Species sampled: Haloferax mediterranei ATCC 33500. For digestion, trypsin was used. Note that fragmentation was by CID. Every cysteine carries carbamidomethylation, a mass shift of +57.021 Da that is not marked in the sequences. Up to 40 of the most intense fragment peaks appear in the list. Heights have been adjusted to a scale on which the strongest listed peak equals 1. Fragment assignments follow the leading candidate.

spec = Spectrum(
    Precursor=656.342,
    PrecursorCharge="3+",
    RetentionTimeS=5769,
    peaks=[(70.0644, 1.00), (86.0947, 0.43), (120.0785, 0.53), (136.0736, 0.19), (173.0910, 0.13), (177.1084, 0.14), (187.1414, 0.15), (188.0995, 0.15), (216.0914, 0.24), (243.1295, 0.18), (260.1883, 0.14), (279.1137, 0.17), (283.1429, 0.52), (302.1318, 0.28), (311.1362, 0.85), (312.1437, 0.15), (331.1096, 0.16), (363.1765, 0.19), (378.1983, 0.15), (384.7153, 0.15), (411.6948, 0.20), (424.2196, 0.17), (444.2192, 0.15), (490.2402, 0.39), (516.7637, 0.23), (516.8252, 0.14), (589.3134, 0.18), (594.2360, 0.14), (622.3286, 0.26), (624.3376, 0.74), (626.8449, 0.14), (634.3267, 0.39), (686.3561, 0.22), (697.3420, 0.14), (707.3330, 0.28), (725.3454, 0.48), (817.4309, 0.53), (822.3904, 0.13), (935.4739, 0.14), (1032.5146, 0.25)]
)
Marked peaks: [(490.2402, "y4"), (589.3134, "y5 +V"), (817.4309, "y7 +DI"), (1032.5146, "y9 +SQ"), (516.7637, "y9++"), (686.3561, "y12++ +EPL"), (311.1362, "b2 +FY"), (424.2196, "b3 +I"), (725.3454, "b6 +TAE"), (822.3904, "b7 +P"), (935.4739, "b8 +L"), (707.3330, "b6-H2O"), (283.1429, "a2"), (173.0910, "int. TA"), (302.1318, "int. TAE"), (378.1983, "int. YIT"), (70.0644, "P immonium"), (86.0947, "L/I immonium"), (120.0785, "F immonium"), (136.0736, "Y immonium")]
Candidates:
  FYITAEPLSQDIVDDIK, strong, 90%
Modifications: none | Calculated mass: 1965.9935 Da | Intensity explained: 63% | Taxon: Haloferax mediterranei | Observed mass: 1966.004 Da | Order not shown by the fragments: F1-Y2, T4-A5, S9-Q10, D11-I12, D14-K17